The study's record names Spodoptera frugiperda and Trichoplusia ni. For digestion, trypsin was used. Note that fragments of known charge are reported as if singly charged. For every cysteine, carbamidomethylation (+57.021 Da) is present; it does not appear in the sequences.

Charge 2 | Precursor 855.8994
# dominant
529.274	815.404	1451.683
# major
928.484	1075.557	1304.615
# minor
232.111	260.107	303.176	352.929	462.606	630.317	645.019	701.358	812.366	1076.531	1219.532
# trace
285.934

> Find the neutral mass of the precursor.
A neutral mass of 1709.784 Da follows from (m/z − 1.00728) × 2.

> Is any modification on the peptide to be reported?
No, nothing to report.

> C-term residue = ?
R = arginine.

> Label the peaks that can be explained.
303.176 is y_2, 529.274 is y_4, 630.317 is y_5, 701.358 is y_6, 815.404 is y_7, 928.484 is y_8, 1075.557 is y_9, 1304.615 is y_11, 1451.683 is y_12, 260.107 is b_2, 232.111 is a_2

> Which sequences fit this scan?
1. VCFNDFLNATPEQR 99%